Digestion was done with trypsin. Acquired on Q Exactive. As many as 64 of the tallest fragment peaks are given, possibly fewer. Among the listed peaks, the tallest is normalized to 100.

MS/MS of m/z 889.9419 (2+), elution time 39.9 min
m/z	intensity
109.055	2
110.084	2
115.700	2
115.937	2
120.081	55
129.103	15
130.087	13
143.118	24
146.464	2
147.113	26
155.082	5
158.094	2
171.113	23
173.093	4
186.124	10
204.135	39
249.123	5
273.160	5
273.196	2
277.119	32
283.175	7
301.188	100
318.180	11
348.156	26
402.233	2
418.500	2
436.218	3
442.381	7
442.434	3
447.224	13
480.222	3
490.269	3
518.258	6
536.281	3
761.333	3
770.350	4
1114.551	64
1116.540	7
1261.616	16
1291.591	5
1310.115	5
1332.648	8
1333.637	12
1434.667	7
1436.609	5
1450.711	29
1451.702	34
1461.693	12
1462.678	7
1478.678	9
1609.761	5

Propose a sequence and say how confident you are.
1. AVFEAFPQRDESTPGK | 0.99

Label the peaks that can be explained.
y1 +K: 147.113
y2 +G: 204.135
y3 +P: 301.188
y4 +T: 402.233
y10: 1114.551
y11 +F: 1261.616
y12 +A: 1332.648
y13 +E: 1461.693
b2 +AV: 171.113
b3 +F: 318.180
b4 +E: 447.224
b5 +A: 518.258
b13: 1478.678
y1-H2O: 129.103
y1-NH3: 130.087
y2-H2O: 186.124
y3-H2O: 283.175
y8-H2O++: 436.218
a2: 143.118
a5: 490.269
int PG: 155.082
int FE-CO: 249.123
int FE: 277.119
int FEA: 348.156
immonium F: 120.081